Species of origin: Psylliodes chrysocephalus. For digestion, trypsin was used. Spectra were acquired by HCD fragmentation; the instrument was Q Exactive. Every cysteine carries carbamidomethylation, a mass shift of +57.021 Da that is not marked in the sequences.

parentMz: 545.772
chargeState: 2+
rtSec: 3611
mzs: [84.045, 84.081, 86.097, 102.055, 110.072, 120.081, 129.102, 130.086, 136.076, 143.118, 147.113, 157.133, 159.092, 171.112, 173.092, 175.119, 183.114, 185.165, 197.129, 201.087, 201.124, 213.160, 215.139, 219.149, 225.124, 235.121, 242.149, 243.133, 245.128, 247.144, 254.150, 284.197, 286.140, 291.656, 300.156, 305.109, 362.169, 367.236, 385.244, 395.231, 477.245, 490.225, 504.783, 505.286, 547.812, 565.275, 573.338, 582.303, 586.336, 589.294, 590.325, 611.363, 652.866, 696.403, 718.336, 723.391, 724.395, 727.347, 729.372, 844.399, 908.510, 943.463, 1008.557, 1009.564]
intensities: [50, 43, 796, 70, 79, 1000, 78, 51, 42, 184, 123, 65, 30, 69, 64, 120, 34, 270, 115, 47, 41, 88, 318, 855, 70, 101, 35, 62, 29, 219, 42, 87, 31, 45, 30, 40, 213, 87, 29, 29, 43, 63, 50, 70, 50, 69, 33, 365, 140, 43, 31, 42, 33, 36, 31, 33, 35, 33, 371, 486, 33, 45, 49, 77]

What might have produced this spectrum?
FVDFPFYR
Estimated probability: 99%

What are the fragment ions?
175.12  y1 +R
582.30  y4 +PFY
291.66  y4++
729.37  y5 +F
844.40  y6 +D
943.46  y7 +V
247.14  b2 +FV
362.17  b3 +D
565.28  y4-NH3
219.15  a2
245.13  int(FP)
120.08  imm(F)
136.08  imm(Y)
Likely also present: EIGILVTAIHPGWVK/3 at m/z 544.99, with y1 147.11, b2 243.13, b3 300.16, y5 586.34, y6 723.39, y9 1008.56